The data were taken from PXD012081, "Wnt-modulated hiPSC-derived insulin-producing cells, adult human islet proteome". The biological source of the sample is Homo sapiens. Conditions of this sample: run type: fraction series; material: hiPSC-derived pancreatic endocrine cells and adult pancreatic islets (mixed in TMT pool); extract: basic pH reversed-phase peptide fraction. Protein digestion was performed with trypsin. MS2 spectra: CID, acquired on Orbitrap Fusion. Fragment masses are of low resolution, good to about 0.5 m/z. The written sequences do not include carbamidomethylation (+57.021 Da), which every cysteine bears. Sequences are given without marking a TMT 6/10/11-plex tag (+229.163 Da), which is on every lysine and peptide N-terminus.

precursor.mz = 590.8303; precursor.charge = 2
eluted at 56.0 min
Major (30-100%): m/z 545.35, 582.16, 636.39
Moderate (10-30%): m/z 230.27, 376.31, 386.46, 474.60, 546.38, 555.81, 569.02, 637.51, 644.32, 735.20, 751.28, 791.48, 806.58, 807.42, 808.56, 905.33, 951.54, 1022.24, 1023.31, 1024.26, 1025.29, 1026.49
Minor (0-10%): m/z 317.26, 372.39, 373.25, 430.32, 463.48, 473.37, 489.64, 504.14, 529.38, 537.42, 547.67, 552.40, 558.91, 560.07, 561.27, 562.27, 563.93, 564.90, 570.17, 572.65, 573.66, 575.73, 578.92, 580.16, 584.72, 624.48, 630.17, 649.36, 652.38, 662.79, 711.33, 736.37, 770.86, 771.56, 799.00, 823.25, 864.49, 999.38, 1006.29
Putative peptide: SIDVFNTR (prob. 99%)
PTMs: only the fixed ones | Molecular formula: C49[13C]4H86N13[15N]O16 | Monoisotopic mass: 1179.6451 Da | Mass error: +0.8 ppm | Share of listed intensity explained: 42% | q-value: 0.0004 | From protein: Protogenin (PRTG, Q2VWP7) | Organism: Homo sapiens | Precursor neutral mass: 1179.646 Da | Order not shown by the fragments: T7-R8
Assignments:
mz,ion
537.42,y4
636.39,y5 +V
751.28,y6 +D
376.31,y6(2+)
864.49,y7 +I
317.26,b1 +S
430.32,b2 +I
545.35,b3 +D
644.32,b4 +V
791.48,b5 +F
905.33,b6 +N
582.16,p-18(2+)
546.38,b3 isotope
637.51,y5 isotope